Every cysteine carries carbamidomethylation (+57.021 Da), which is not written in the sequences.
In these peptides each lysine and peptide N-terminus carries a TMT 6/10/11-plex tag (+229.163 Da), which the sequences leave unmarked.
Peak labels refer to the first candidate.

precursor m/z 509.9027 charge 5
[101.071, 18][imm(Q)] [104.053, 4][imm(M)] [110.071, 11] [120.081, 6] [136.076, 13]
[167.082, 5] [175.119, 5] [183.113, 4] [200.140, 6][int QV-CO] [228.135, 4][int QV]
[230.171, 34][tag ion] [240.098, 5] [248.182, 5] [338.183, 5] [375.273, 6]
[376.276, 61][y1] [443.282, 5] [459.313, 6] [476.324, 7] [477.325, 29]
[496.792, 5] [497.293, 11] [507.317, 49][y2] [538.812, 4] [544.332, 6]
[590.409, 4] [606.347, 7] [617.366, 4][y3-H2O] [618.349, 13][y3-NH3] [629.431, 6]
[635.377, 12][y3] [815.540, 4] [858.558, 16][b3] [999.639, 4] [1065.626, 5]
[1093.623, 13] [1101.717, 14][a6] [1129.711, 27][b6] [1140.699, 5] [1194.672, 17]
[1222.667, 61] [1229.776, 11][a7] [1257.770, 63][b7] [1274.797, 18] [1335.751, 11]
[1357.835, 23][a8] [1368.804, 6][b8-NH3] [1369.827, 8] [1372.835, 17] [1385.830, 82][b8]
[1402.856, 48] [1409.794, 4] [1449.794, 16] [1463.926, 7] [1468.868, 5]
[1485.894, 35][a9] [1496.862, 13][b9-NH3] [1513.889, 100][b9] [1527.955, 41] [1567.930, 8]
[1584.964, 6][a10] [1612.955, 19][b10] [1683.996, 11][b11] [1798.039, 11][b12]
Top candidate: RKDSAIQQQVANLQMK [99%]
Modifications: only the fixed ones; Molecular formula: C101[13C]12H196N29[15N]3O31S; Calculated mass: 2544.4779 Da; Error: -0.3 ppm; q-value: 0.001; Protein: Cytoplasmic dynein 1 heavy chain 1 (DYNC1H1, Q14204); Residues whose order the peaks leave open: R1-D3, S4-I6

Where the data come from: Biological source: Homo sapiens. Sample details: strain: iPSC line with NKX2-1 GFP and SFTPC tdTomato reporters; material: iPSC-derived alveolar epithelial type 2 cells; genotype: doxycycline-inducible KRAS G12D in AAVS1; extract: whole proteome; tmt mix: doxycycline vs vehicle. The digestion used trypsin. For these measurements the instrument was Q Exactive HF-X. These are deconvoluted peaks, so an ion of higher charge, the precursor included, can appear at its 1+ m/z.